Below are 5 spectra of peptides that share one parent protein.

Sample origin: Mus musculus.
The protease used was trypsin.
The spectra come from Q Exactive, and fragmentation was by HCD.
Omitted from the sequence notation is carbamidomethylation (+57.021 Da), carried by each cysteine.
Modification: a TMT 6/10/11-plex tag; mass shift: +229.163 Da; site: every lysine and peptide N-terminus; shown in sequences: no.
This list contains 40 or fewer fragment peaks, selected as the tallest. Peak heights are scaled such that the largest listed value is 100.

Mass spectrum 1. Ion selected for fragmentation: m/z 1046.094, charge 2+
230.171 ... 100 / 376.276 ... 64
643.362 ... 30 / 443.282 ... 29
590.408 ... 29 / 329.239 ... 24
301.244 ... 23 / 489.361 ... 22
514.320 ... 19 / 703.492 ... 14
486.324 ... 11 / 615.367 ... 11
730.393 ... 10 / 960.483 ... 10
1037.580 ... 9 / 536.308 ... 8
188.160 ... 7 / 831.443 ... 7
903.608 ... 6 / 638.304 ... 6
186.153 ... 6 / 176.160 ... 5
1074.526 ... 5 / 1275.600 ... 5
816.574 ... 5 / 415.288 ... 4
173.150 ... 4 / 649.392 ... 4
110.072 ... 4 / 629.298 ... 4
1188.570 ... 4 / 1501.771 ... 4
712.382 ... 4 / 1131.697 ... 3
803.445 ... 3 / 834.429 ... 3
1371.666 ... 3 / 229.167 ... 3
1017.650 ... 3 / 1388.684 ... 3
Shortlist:
#1 VNAESTENNSLLTIK - 99%
Fragment ions: 376.276 [y1]; 489.361 [y2]; 590.408 [y3]; 703.492 [y4]; 816.574 [y5]; 903.608 [y6]; 1017.650 [y7]; 1131.697 [y8]; 329.239 [b1]; 443.282 [b2]; 514.320 [b3]; 643.362 [b4]; 730.393 [b5]; 831.443 [b6]; 960.483 [b7]; 1074.526 [b8]; 1188.570 [b9]; 1275.600 [b10]; 1388.684 [b11]; 1501.771 [b12]; 712.382 [b5-H2O]; 1371.666 [b11-NH3]; 301.244 [a1]; 415.288 [a2]; 486.324 [a3]; 615.367 [a4]; 803.445 [a6]; 1037.580 [prec-NH3^2]; 230.171 [intact tag]

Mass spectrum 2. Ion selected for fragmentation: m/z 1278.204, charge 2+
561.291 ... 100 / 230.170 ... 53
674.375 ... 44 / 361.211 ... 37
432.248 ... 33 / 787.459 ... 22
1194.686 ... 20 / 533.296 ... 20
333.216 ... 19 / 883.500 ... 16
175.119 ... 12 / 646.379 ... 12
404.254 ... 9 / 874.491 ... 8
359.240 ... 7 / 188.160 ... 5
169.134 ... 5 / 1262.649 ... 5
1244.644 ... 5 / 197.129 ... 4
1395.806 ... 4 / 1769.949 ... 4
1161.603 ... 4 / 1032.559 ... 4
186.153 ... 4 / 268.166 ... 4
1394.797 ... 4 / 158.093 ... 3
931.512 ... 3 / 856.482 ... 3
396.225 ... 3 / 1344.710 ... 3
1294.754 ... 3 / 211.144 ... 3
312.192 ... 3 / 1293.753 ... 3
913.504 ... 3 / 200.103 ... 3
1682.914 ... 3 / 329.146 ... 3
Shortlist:
#1 MAEILSGTETVPLTPVAQEALR - 99%
Fragment ions: 175.119 [y1]; 359.240 [y3]; 883.500 [y8]; 1194.686 [y11]; 1293.753 [y12]; 1394.797 [y13]; 361.211 [b1]; 432.248 [b2]; 561.291 [b3]; 674.375 [b4]; 787.459 [b5]; 874.491 [b6]; 931.512 [b7]; 1032.559 [b8]; 1161.603 [b9]; 1262.649 [b10]; 1769.949 [b15]; 158.093 [y1-NH3]; 856.482 [b6-H2O]; 913.504 [b7-H2O]; 1244.644 [b10-H2O]; 333.216 [a1]; 404.254 [a2]; 533.296 [a3]; 646.379 [a4]; 169.134 [VP-CO internal]; 197.129 [VP internal]; 200.103 [AQ internal]; 211.144 [PL internal]; 268.166 [PVA internal]; 312.192 [PLT internal]; 329.146 [AQE internal]; 396.225 [PVAQ internal]; 230.170 [intact tag]; 1294.754 [y12+i]; 1395.806 [y13+i]

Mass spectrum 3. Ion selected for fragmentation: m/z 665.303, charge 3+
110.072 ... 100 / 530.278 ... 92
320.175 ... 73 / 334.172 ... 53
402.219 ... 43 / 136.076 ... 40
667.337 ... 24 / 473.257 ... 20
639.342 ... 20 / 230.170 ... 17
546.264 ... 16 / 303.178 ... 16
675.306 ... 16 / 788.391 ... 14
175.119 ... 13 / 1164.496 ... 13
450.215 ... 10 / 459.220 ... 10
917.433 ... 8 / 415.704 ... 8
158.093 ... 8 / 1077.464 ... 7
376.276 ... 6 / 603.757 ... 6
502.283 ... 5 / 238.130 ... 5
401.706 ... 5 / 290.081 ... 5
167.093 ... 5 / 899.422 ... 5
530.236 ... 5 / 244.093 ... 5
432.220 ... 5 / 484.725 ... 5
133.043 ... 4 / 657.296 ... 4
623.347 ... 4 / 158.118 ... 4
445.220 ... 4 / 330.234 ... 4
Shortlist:
#1 GDAGHYSCEIENEAGR - 99%
Fragment ions: 175.119 [y1]; 303.178 [y3]; 432.220 [y4]; 546.264 [y5]; 675.306 [y6]; 788.391 [y7]; 1164.496 [y10]; 402.219 [b2]; 473.257 [b3]; 530.278 [b4]; 667.337 [b5]; 334.172 [b5^2]; 415.704 [b6^2]; 917.433 [b7]; 459.220 [b7^2]; 1077.464 [b8]; 603.757 [b9^2]; 158.093 [y1-NH3]; 657.296 [y6-H2O]; 899.422 [b7-H2O]; 450.215 [b7-H2O^2]; 502.283 [a4]; 639.342 [a5]; 244.093 [EN internal]; 290.081 [CE internal]; 110.072 [immonium H]; 133.043 [immonium C(cam)]; 136.076 [immonium Y]; 230.170 [intact tag]

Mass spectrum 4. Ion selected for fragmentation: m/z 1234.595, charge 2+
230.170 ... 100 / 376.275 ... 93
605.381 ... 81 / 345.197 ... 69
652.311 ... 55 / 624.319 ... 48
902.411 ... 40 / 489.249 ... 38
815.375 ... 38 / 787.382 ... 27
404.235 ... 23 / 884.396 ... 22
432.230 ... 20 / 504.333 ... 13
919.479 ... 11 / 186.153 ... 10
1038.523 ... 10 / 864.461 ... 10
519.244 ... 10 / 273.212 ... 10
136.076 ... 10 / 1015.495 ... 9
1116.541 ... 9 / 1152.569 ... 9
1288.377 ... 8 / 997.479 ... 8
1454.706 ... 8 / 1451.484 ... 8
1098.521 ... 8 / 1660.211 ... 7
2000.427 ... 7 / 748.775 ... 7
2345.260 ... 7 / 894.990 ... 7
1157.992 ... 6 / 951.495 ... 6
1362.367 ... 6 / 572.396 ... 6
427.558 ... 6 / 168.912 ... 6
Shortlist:
#1 DSGYYSLTAENSSGSDTQK - 99%
Fragment ions: 376.275 [y1]; 504.333 [y2]; 605.381 [y3]; 864.461 [y6]; 951.495 [y7]; 1038.523 [y8]; 1152.569 [y9]; 345.197 [b1]; 432.230 [b2]; 489.249 [b3]; 652.311 [b4]; 815.375 [b5]; 902.411 [b6]; 1015.495 [b7]; 1116.541 [b8]; 884.396 [b6-H2O]; 997.479 [b7-H2O]; 1098.521 [b8-H2O]; 404.235 [a2]; 624.319 [a4]; 787.382 [a5]; 136.076 [immonium Y]; 230.170 [intact tag]

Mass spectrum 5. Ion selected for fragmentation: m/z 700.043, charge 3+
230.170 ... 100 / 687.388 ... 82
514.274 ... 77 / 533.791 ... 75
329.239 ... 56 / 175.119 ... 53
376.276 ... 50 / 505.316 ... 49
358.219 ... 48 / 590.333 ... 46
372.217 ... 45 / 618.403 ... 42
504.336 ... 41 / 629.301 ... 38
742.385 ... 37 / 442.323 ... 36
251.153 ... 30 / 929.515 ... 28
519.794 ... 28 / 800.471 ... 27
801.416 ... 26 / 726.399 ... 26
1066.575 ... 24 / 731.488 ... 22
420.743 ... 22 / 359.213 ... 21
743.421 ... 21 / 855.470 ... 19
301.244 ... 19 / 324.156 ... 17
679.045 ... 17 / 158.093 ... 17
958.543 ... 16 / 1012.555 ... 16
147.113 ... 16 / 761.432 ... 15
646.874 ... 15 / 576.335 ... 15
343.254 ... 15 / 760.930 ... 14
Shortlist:
#1 DRLEPPELILDANM[Oxidation]AR - 99%
Fragment ions: 175.119 [y1]; 251.153 [b2^2]; 743.421 [b4]; 372.217 [b4^2]; 420.743 [b5^2]; 1066.575 [b7]; 533.791 [b7^2]; 590.333 [b8^2]; 646.874 [b9^2]; 760.930 [b11^2]; 158.093 [y1-NH3]; 514.274 [y5-CH4SO]; 629.301 [y6-CH4SO]; 742.385 [y7-CH4SO]; 855.470 [y8-CH4SO]; 726.399 [b4-NH3]; 324.156 [EPP internal]; 230.170 [intact tag]; 761.432 [b11^2+i]

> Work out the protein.
Titin (Ttn, A2ASS6).